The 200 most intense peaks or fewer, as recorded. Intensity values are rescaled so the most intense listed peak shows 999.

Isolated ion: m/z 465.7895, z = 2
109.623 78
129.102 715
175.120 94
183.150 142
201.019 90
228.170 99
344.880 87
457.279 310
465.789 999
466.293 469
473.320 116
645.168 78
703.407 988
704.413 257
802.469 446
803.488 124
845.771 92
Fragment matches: [(175.120, "y1"), (228.170, "b2"), (457.279, "precursor-NH3++"), (465.789, "precursor++"), (466.293, "precursor++ isotope"), (473.320, "y4"), (703.407, "y6"), (704.413, "y6 isotope"), (802.469, "y7")]
Best hit: KVTEAVKR, probability 99%
Formula: C40H75N13O12; Monoisotopic mass: 929.5658 Da; Precursor mass error: -1.5 ppm; Bond coverage: 4 of 7; Source protein: Small ribosomal subunit protein bS18 (rpsR, A0A4P9C9Q1); Location: 55-62; Species: Eubacterium maltosivorans; Neutral mass: 929.564 Da

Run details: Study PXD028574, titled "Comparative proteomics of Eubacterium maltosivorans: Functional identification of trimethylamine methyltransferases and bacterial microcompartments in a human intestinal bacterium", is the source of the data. The specimen is from Eubacterium maltosivorans. Sample details: material: cells; medium: basal medium with 2.5 g/L peptone and 2.5 g/L yeast extract; treatment: choline; dose: 20 mM; time: late exponential phase. Proteins were proteolysed with trypsin. Tandem mass spectra were obtained on Orbitrap Exploris 480 by means of HCD fragmentation.